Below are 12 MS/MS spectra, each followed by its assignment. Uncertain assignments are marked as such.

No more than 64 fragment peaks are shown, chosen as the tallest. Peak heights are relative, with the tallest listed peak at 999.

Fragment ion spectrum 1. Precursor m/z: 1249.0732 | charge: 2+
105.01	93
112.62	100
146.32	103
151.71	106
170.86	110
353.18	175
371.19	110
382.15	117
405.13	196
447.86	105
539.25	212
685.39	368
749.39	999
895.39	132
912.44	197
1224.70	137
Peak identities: b3-H2O at 353.18 | b3 at 371.19 | y5 at 539.25 | y7-CH4SO at 685.39 | y7 at 749.39 | y8 at 912.44
Rank 1: EQLSTMTDDLQGTYYPLSGM(+15.99)TK isolated at M+2
Confidence in the match: 60%

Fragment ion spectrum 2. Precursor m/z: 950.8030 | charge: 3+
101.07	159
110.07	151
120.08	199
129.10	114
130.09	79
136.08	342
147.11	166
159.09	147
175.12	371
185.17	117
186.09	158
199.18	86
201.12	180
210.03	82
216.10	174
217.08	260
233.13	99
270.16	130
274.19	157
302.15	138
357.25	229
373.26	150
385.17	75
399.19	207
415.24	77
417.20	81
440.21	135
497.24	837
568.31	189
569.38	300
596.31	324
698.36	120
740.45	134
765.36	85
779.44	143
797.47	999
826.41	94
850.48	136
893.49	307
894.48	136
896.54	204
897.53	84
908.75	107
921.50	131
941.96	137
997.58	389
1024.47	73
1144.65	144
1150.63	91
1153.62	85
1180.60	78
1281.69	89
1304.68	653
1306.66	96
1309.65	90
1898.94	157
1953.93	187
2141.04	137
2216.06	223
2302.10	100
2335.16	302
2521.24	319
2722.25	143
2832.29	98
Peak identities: immonium Q at 101.07 | immonium H at 110.07 | immonium Y at 136.08 | y1 at 175.12 | b6 at 698.36 | y6 at 779.44 | b7 at 826.41 | y7 at 850.48 | y8 at 921.50 | y10 at 1180.60 | y11 at 1309.65
Rank 1: HNLYAVQLDGDSGGIEMQAASQYLLR isolated at M+1
Confidence in the match: 90%
Calculated mass: 2848.3814 Da; Matched intensity: 15%; Backbone bonds with an ion: 8 of 25; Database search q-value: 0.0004

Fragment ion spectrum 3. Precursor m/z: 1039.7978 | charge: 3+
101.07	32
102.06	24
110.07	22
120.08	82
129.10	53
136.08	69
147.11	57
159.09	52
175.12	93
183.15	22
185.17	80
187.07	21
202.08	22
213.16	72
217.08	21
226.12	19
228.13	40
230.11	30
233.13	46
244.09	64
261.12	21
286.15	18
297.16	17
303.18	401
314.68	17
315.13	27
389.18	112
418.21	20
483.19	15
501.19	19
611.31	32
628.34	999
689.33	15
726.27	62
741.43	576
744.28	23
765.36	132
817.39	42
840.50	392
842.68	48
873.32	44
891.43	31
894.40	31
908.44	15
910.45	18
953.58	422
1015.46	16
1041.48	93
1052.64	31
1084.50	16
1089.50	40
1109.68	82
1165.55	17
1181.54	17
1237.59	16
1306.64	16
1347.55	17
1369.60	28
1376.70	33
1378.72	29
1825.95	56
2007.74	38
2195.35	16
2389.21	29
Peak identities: immonium Q at 101.07 | immonium E at 102.06 | y1 at 175.12 | int VL-CO at 185.17 | b2 at 187.07 | int VL at 213.16 | int ES at 217.08 | int LGG at 228.13 | b3 at 244.09 | y2-NH3 at 286.15 | y2 at 303.18 | y5 2+ at 314.68 | b4 at 315.13 | y3 at 418.21 | b6-H2O at 483.19 | b6 at 501.19 | y5-NH3 at 611.31 | y5 at 628.34 | b9-H2O at 726.27 | y6 at 741.43 | b9 at 744.28 | y7 at 840.50 | b10 at 873.32 | y8 at 953.58 | y9 at 1052.64 | y10 at 1109.68
Rank 1: GEGAGEDGAEMDDLGGESDDTGVLVIPLDQR
Confidence in the match: 99%
Calculated mass: 3116.3728 Da; Matched intensity: 72%; Backbone bonds with an ion: 15 of 30; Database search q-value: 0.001; Peptide ends: one end was not made by the enzyme

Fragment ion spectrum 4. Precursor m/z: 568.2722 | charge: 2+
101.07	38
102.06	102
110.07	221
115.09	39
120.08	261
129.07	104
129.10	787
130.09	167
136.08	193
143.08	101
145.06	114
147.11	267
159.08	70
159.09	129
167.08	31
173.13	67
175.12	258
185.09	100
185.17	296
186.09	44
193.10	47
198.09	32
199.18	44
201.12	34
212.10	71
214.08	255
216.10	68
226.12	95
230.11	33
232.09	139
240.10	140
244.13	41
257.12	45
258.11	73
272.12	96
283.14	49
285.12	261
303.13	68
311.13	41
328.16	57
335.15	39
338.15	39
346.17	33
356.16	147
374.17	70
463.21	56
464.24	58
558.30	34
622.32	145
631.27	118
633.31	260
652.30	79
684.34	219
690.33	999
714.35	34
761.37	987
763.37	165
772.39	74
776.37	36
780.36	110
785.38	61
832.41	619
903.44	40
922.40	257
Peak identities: immonium Q at 101.07 | int AA-CO at 115.09 | int AG at 129.07 | int AA at 143.08 | b2 at 145.06 | int SA at 159.08 | y1 at 175.12 | int AGG at 186.09 | int GSA-H2O at 198.09 | int SAA-H2O at 212.10 | b3-H2O at 214.08 | int GSA at 216.10 | int SAA at 230.11 | b3 at 232.09 | int AAGG at 257.12 | b4-H2O at 285.12 | b4 at 303.13 | y2 at 335.15 | a5 at 346.17 | b5-H2O at 356.16 | b5 at 374.17 | y3 at 463.21 | y5 at 633.31 | y6 at 690.33 | y7 at 761.37 | y8 at 832.41 | y9 at 903.44
Rank 1: SGSAAAGGLQC(+57.02)R isolated at M+1
Confidence in the match: 99%
Calculated mass: 1133.5248 Da; Matched intensity: 51%; Backbone bonds with an ion: 9 of 11; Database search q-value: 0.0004

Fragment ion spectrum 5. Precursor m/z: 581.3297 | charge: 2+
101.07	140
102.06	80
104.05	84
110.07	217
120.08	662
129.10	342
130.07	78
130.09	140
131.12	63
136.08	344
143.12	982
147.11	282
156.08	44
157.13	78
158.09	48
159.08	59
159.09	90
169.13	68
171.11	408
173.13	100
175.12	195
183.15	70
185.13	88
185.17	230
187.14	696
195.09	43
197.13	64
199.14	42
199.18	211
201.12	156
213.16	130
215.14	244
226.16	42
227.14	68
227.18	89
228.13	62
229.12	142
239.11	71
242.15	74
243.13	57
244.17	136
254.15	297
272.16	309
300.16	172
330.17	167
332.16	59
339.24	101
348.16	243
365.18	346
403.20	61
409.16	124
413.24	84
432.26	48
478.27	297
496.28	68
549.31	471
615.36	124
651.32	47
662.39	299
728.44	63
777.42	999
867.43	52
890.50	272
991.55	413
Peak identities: y1-H2O at 129.10 | y1-NH3 at 130.09 | a2 at 143.12 | y1 at 147.11 | int IA-CO at 157.13 | immonium W at 159.09 | b2 at 171.11 | int IA at 185.13 | int IT-CO at 187.14 | int IT-H2O at 197.13 | int ID-CO at 201.12 | int IT at 215.14 | int ID at 229.12 | a3 at 244.17 | b3-H2O at 254.15 | b3 at 272.16 | int DIA at 300.16 | int TID at 330.17 | int LW(+31.99) at 332.16 | y2-NH3 at 348.16 | y2 at 365.18 | int ALW(+31.99) at 403.20 | int IDIA at 413.24 | y3 at 478.27 | y8 2+ at 496.28 | y4 at 549.31 | y5 at 662.39 | y6 at 777.42 | y7 at 890.50 | y8 at 991.55
Rank 1: GITIDIALW(+31.99)K
Confidence in the match: 90%
Calculated mass: 1160.6441 Da; Matched intensity: 68%; Backbone bonds with an ion: 8 of 9; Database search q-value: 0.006

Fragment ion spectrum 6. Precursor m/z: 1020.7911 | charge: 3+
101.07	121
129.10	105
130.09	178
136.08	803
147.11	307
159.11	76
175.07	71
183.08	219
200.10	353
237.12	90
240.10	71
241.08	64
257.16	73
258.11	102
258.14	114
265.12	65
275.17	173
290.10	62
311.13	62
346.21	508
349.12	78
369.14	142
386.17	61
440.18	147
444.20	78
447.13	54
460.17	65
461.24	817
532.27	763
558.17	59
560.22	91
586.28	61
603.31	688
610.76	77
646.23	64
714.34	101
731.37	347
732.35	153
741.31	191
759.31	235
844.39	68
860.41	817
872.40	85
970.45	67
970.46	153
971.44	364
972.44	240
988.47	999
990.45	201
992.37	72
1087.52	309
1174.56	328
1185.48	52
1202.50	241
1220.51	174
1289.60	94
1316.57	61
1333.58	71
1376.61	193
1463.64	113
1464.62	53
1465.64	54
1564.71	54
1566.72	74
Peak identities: immonium Q at 101.07 | y1-H2O at 129.10 | y1-NH3 at 130.09 | immonium Y at 136.08 | y1 at 147.11 | int SS at 175.07 | b2-NH3 at 183.08 | b2 at 200.10 | int YT-CO at 237.12 | int QE-H2O at 240.10 | y2-H2O at 257.16 | int QE at 258.11 | y2-NH3 at 258.14 | int YT at 265.12 | y2 at 275.17 | int SSD at 290.10 | y3 at 346.21 | int M(+15.99)NS at 349.12 | int QEQ at 386.17 | y4-NH3 at 444.20 | int N(+0.98)SED at 447.13 | int QN(+0.98)SE at 460.17 | y4 at 461.24 | y5 at 532.27 | y6-NH3 at 586.28 | y6 at 603.31 | b6 at 646.23 | y7-NH3 at 714.34 | y7 at 731.37 | b7-H2O at 741.31 | b7 at 759.31 | y8 at 860.41 | b8 at 872.40 | y9-H2O at 970.46 | y9-NH3 at 971.44 | y9 at 988.47 | y10 at 1087.52 | y11 at 1174.56 | b11-H2O at 1202.50 | b11 at 1220.51 | y12 at 1289.60 | b12-NH3 at 1316.57 | b12 at 1333.58 | y13 at 1376.61 | y14 at 1463.64 | y15 at 1564.71
Rank 1: AQN(+0.98)SEDILM(+15.99)NSLYTSSDSVQEQAADAQK
Confidence in the match: 90%
Calculated mass: 3059.3513 Da; Matched intensity: 86%; Backbone bonds with an ion: 21 of 27; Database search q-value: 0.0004

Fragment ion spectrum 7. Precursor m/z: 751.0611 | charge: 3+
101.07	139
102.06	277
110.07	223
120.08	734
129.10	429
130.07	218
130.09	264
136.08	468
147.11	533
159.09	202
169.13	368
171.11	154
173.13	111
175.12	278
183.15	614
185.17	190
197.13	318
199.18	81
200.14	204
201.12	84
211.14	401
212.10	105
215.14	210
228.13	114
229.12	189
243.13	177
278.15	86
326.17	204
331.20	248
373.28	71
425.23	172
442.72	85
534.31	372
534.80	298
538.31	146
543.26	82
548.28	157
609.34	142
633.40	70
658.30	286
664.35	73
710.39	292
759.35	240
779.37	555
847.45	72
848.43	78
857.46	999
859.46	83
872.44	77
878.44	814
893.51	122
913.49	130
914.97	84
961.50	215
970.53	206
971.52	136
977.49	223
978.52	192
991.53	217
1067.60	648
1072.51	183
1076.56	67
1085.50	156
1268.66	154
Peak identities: immonium F at 120.08 | y1-H2O at 129.10 | y1-NH3 at 130.09 | y1 at 147.11 | a2 at 169.13 | b2 at 197.13 | y2 at 278.15 | int PID at 326.17 | y3 at 425.23 | y9 2+ at 534.31 | y4 at 538.31 | y5 at 609.34 | y6 at 710.39 | b17-H2O 2+ at 848.43 | y7 at 857.46 | y8 at 970.53 | b19-H2O 2+ at 978.52 | y9 at 1067.60 | y20 2+ at 1076.56 | y12 at 1268.66
Rank 1: VPIDIKDSN(+0.98)GGSPLFTALFMK
Confidence in the match: 80%

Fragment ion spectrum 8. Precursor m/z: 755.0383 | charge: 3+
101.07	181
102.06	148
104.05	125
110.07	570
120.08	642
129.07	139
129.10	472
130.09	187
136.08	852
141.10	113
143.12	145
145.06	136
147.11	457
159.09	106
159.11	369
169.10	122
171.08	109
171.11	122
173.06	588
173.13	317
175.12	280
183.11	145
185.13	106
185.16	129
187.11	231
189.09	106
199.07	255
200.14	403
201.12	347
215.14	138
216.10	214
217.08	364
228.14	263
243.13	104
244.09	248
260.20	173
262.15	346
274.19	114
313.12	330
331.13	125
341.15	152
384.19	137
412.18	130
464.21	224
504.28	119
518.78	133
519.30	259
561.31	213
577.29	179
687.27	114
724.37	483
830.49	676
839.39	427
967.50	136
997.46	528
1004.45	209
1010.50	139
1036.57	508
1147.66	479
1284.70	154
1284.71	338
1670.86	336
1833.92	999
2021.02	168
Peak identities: int GA-CO at 101.07 | immonium M at 104.05 | immonium H at 110.07 | immonium F at 120.08 | int GA at 129.07 | y1-H2O at 129.10 | y1-NH3 at 130.09 | immonium Y at 136.08 | int IG-CO at 143.12 | a2 at 145.06 | y1 at 147.11 | int SV-CO at 159.11 | int SV-H2O at 169.10 | int IG at 171.11 | b2 at 173.06 | int AL at 185.13 | int SV at 187.11 | int TI at 215.14 | a3 at 216.10 | b3 at 244.09 | y2 at 260.20 | b4-H2O at 313.12 | b4 at 331.13 | b5-H2O at 412.18 | y5 at 519.30 | y8 at 830.49 | y19 2+ at 1010.50 | y11 at 1147.66 | y12 at 1284.71 | y16 at 1670.86 | y17 at 1833.92
Rank 1: N(+0.98)GASVYGDDVHGFIPTIGMALK
Confidence in the match: 98%
Calculated mass: 2262.0991 Da; Matched intensity: 57%; Backbone bonds with an ion: 11 of 21; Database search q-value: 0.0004

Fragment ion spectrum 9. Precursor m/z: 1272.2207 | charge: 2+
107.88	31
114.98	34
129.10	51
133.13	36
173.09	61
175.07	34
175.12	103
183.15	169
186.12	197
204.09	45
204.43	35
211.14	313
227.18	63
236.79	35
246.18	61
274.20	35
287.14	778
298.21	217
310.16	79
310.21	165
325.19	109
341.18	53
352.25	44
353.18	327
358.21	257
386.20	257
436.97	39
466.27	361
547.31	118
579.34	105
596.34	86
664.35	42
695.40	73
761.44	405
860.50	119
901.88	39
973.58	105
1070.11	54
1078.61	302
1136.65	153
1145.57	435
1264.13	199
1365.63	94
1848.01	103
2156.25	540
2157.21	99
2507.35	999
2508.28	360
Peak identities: y1-H2O at 129.10 | b2 at 173.09 | y2 at 246.18 | b3 at 287.14 | int VPI at 310.21 | a4 at 358.21 | b4 at 386.20 | y5 at 547.31 | b6 at 596.34 | b7 at 695.40 | y7 at 761.44 | y8 at 860.50 | y9 at 973.58 | y20-NH3 2+ at 1070.11 | y20 2+ at 1078.61 | y10 at 1136.65 | y20 at 2156.25
Rank 1: TANVPIVGQNGQLLYLVTLSDVVK isolated at M+2
Confidence in the match: 90%
Calculated mass: 2540.4214 Da; Matched intensity: 43%; Backbone bonds with an ion: 11 of 23; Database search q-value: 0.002

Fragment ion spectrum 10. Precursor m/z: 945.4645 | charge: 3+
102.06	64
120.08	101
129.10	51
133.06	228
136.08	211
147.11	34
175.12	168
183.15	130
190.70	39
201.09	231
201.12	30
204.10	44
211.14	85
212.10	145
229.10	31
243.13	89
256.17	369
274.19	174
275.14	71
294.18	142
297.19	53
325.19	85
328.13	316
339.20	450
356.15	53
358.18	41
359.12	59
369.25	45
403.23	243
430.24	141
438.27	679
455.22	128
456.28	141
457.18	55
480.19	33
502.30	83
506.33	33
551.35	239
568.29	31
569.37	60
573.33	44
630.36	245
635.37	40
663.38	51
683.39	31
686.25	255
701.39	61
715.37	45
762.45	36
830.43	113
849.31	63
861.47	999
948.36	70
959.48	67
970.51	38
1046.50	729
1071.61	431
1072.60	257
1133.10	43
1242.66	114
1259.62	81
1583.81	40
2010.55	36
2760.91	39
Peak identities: immonium E at 102.06 | immonium F at 120.08 | y1-H2O at 129.10 | immonium Y at 136.08 | y1 at 147.11 | a2 at 229.10 | y2 at 294.18 | int NPI at 325.19 | b3 at 328.13 | int PEE at 356.15 | int END at 359.12 | b4 at 457.18 | y4 at 506.33 | int PEEVI at 568.29 | y5 at 635.37 | b6 at 686.25 | int PEEVIF at 715.37 | b7 at 849.31 | y7 at 861.47 | b8 at 948.36 | y9 at 1071.61 | y11 at 1242.66
Rank 1: C(+39.99)LAENDYVTTLSLEGNPIPEEVIFK
Confidence in the match: 70%

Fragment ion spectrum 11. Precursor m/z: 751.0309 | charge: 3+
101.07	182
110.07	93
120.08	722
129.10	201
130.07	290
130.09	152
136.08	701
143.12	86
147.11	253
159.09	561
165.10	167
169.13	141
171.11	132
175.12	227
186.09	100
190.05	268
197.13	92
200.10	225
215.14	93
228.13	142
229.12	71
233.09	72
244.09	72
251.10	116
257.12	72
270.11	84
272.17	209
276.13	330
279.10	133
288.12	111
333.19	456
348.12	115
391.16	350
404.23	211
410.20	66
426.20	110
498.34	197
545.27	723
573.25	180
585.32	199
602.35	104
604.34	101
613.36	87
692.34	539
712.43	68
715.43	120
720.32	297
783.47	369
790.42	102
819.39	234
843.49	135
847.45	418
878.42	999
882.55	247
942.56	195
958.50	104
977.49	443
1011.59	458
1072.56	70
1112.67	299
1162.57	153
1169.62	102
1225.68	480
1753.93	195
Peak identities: immonium Q at 101.07 | immonium F at 120.08 | immonium W at 159.09 | a2 at 171.11 | y1 at 175.12 | int QAG at 257.12 | int SEA-H2O at 270.11 | int SEA at 288.12 | y3 at 333.19 | y5 at 545.27 | b6 at 573.25 | y6 at 692.34 | b7 at 720.32 | b8 at 819.39 | y7 at 878.42 | y8 at 977.49 | y10 at 1162.57
Rank 1: PTSSEAFVAQAGQVWFPDSAR
Confidence in the match: 99%
Calculated mass: 2250.0705 Da; Matched intensity: 41%; Backbone bonds with an ion: 10 of 20; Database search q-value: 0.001; Peptide ends: one end was not made by the enzyme

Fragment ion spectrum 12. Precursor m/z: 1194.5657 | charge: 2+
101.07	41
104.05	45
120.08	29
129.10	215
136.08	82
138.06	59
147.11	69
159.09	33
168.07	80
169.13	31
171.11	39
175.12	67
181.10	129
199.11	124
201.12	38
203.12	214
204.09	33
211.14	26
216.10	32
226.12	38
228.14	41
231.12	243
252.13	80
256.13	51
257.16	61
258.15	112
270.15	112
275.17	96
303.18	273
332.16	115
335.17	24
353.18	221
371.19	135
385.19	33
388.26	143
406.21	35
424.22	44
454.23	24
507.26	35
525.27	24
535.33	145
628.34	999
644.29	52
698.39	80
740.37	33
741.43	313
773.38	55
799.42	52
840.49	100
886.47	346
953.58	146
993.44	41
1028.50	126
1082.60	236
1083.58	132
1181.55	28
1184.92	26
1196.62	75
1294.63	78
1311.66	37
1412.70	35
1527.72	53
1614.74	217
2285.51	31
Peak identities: immonium Q at 101.07 | immonium M at 104.05 | immonium F at 120.08 | y1-H2O at 129.10 | immonium Y at 136.08 | y1 at 147.11 | a2 at 203.12 | b2 at 231.12 | int PTA-H2O at 252.13 | y2-H2O at 257.16 | y2-NH3 at 258.15 | int PTA at 270.15 | y2 at 275.17 | b3 at 332.16 | int TPTA at 371.19 | y3 at 388.26 | int TYFL at 525.27 | y4 at 535.33 | y5 at 698.39 | b8 at 773.38 | y7 at 886.47 | y19 2+ at 1028.50 | y9 at 1082.60 | y10 at 1196.62 | y11-NH3 at 1294.63 | y11 at 1311.66 | y12 at 1412.70 | y13 at 1527.72 | y14 at 1614.74
Rank 1: MVTPTATASDTDNPVSTYFLQK isolated at M+1
Confidence in the match: 90%
Calculated mass: 2386.1362 Da; Matched intensity: 49%; Backbone bonds with an ion: 14 of 21; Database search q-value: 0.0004

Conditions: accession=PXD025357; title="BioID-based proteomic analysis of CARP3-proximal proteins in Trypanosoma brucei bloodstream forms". Species sampled: Trypanosoma brucei. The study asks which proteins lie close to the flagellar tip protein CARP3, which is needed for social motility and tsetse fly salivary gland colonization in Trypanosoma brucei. The proteins were cleaved with trypsin. MS/MS acquired on Q Exactive. Multiply charged fragments may be listed at their singly charged m/z, since the data were charge-deconvoluted.